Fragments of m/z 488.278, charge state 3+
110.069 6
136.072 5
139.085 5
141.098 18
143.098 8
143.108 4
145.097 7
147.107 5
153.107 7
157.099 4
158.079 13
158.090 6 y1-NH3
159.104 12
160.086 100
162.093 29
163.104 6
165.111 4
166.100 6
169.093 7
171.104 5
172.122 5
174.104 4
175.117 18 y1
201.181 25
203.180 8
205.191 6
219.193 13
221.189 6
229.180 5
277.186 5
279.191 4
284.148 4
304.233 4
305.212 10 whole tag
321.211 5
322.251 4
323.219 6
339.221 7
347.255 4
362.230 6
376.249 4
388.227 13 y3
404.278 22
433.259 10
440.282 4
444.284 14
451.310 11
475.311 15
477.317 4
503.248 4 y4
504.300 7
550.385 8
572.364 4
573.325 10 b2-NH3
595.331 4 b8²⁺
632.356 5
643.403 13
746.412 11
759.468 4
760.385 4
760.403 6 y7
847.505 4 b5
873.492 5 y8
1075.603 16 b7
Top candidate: (itraq8)-RELGSLDNVR
Posterior probability: 90%
Chemical formula: C54[13C]7H107N20[15N]O20; Bond coverage: 7 of 9; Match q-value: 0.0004; Residues whose order the peaks leave open: R1-E2, G4-S5

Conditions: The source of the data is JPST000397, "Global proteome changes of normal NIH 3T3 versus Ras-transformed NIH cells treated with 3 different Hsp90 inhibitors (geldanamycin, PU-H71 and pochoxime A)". The sample was taken from Mus musculus. The sample: material: cultured fibroblast cells; time: 24 h treatment; medium: DMEM with 10% fetal bovine serum; mixed in run: normal NIH-3T3 and Ras-transformed NIH-3T3 cells treated with vehicle (DMSO), geldanamycin, PU-H71 or pochoxime A. Proteins were digested with trypsin. What were the spectra measured on? TripleTOF 5600.